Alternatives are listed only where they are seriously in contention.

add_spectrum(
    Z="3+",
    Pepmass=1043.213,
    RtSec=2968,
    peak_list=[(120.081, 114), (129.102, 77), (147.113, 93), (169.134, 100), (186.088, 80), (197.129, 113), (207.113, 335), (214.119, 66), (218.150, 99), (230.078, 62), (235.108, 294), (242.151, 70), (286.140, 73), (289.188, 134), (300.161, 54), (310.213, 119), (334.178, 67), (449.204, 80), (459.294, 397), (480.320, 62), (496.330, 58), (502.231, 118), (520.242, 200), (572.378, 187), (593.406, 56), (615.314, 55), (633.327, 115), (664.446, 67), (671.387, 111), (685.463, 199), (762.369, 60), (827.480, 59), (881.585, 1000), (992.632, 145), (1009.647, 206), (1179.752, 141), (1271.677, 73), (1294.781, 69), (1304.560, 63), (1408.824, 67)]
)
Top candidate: SFVDAIENDTETIVNANDGLQPVLIGLAAK (very strong, 99%)
Modified residues: none; Chemical formula: C137H223N35O48; Calculated monoisotopic mass: 3126.6085 Da; Intensity explained: 90%; Backbone bonds with an ion: 17 of 29; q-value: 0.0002; Stretches of unproven order: S1-F2, N8-A16, G19-L20, P22-V23, G26-L27
Interpreted peaks:
imm. F	120.081
y1-H2O	129.102
y1	147.113
internal PV-CO	169.134
internal NA	186.088
internal PV	197.129
a2	207.113
internal VN	214.119
y2	218.150
internal ND	230.078
b2	235.108
internal LQ	242.151
internal VDA	286.140
y3	289.188
internal PVL	310.213
b3	334.178
b4	449.204
y5	459.294
internal PVLIG	480.320
b5-H2O	502.231
b5	520.242
y6	572.378
internal PVLIGL	593.406
b6-H2O	615.314
b6	633.327
y7	685.463
b7	762.369
y9	881.585
y10	1009.647
y12	1179.752
y13	1294.781
b12-H2O	1304.560
y14	1408.824

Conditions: The peptides result from digestion with trypsin. Mass spectrometer Q Exactive HF, fragmentation HCD.